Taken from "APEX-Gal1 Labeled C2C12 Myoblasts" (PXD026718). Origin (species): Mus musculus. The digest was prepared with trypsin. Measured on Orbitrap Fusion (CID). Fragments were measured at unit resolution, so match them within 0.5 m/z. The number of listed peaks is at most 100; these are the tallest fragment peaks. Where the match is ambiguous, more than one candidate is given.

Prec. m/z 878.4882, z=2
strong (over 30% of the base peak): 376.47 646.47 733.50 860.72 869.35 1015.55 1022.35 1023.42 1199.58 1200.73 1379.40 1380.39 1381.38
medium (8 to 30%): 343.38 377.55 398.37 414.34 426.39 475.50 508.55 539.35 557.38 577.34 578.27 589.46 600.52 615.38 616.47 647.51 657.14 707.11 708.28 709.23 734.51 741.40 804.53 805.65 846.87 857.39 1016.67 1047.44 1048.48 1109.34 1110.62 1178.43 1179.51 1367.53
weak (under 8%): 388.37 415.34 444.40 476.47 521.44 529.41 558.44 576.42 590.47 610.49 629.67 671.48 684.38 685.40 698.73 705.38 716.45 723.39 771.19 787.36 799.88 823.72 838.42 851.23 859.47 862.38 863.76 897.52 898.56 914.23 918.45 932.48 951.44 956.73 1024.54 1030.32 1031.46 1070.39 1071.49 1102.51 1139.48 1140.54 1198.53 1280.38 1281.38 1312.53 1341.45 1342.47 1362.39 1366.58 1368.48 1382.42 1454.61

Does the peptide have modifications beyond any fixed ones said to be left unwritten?
Yep: a TMT 6/10/11-plex tag on K16.

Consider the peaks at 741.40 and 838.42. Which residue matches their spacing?
gap=97.02; residue=proline (P); residue mass=97.05

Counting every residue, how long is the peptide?
16 residues long.

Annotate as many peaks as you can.
376.47 is y1 +K(tmt); 576.42 is y3 +SL; 918.45 is y7; 1015.55 is y8 +P; 508.55 is y8^2; 1102.51 is y9 +S; 1199.58 is y10 +P; 600.52 is y10^2; 657.14 is y11^2 +L; 557.38 is b6; 741.40 is b8 +PS; 838.42 is b9 +P; 1022.35 is b11 +PS; 716.45 is y5-H2O; 804.53 is y6-NH3; 539.35 is b6-H2O; 723.39 is b8-H2O; 869.35 is parent-H2O^2; 377.55 is y1 13C; 805.65 is y6-NH3 13C; 1016.67 is y8 13C; 1023.42 is b11 13C; 1200.73 is y10 13C

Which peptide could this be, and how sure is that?
1) TGGLDLPSPPSGTSLK(tmt): almost certain

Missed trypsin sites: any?
None present.

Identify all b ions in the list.
b6, b8, b9 and b11.